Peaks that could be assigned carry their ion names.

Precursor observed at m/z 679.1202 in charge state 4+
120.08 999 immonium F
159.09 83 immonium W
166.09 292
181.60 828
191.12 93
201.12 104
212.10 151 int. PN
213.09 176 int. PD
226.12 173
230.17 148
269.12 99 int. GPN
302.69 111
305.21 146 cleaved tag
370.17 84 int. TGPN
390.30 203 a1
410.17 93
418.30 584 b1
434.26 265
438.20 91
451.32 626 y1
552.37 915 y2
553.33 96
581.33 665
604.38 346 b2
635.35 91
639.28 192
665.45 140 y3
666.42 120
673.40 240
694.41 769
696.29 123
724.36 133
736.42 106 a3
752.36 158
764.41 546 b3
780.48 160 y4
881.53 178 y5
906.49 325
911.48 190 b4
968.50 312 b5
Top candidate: [+304.2071]-IWC[+57.0215]FGPDGTGPNILTDITK[+304.2071], probability 99%
Formula: C111[13C]14H195N25[15N]4O35S
Calculated monoisotopic mass: 2712.4442 Da
Share of listed intensity explained: 54%
Source protein: Elongation factor 2 (Eef2, P58252)
Position in protein: 649-667
Species: Mus musculus
Precursor neutral mass: 2712.452 Da

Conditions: Derived from Mus musculus. Recorded for this sample: multiplex: pooled TMTpro-16plex channels of mixed experimental conditions. Protease for the digest: trypsin. Spectra from Orbitrap Eclipse, fragmentation method HCD.